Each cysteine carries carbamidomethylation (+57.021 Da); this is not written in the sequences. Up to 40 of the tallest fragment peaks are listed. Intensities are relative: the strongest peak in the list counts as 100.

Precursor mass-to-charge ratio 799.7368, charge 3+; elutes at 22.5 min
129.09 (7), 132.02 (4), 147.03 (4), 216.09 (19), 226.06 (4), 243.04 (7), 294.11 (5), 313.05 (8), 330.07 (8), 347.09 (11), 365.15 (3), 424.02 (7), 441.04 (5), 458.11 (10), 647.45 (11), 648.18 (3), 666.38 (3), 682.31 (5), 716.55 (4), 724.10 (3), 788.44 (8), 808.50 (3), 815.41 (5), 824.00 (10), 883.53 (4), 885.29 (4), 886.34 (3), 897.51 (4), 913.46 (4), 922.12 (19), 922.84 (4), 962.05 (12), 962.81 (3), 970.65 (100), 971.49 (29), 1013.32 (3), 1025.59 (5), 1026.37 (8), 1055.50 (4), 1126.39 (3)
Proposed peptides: {"TNNQPPLQQLHLQYNNEAFK": "high, 99%"}
Modifications: none; Molecular formula: C106H161N31O33; Error: +0.5 ppm; Backbone bonds with an ion: 9 of 19; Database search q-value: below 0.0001; Protein: LD42058p (ssp2, Q9VUA5); Residues: 35-54; Precursor neutral mass: 2396.189 Da; Order not fixed by the main ion series: T1-N2, P6-L12, Y14-E17
Identified fragments: y1-18 at 129.09 | y1 at 147.03 | b2 at 216.09 | y2 at 294.11 | b3-17 at 313.05 | b3 at 330.07 | y3-18 at 347.09 | y3 at 365.15 | b4-17 at 441.04 | b4 at 458.11 | y16^3 at 647.45 | y7 at 885.29 | y15^2 at 922.12 | y16^2 at 970.65 | y8 at 1013.32 | y17-18^2 at 1025.59

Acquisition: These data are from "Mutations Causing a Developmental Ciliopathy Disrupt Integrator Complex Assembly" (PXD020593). The study covers Drosophila melanogaster and Homo sapiens. Conditions of this sample: strain: S2. Digest: trypsin. Data were collected on Orbitrap Fusion. The fragment scans are low resolution (about ±0.5 m/z).